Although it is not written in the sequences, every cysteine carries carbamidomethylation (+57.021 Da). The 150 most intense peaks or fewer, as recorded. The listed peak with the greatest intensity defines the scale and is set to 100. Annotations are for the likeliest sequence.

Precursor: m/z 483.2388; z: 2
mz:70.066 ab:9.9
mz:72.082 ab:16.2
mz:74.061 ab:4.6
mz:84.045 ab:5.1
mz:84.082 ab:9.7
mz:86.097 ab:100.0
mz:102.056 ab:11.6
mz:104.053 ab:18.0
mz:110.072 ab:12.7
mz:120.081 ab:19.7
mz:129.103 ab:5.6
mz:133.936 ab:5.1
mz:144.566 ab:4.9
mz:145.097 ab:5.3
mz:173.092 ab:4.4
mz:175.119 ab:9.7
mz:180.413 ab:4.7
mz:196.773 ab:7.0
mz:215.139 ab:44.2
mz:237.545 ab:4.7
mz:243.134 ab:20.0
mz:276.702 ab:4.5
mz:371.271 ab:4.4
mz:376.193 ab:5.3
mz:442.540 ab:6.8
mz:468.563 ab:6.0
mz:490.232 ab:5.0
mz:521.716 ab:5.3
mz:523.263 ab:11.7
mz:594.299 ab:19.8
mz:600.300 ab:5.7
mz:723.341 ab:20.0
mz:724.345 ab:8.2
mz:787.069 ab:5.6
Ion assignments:
immonium E-H2O: 84.05
immonium L/I: 86.10
immonium E: 102.06
immonium F: 120.08
y_1: 175.12
a_2: 215.14
b_2: 243.13
y_3: 376.19
y_4: 523.26
y_5: 594.30
y_6: 723.34
y_6 iso1: 724.35
Shortlist:
#1 LEEAFNSR 0.99
PTMs: none
Molecular formula: C41H64N12O15
Calculated monoisotopic mass: 964.4614 Da
Residues the ladder does not order: L1-E2, N6-S7

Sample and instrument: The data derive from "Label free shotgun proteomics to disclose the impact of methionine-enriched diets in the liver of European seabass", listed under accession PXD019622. The sample under study is from Dicentrarchus labrax. Conditions of this sample: material: liver; time: 85 days of feeding. Digestion protease: trypsin. MS/MS acquired on Q Exactive.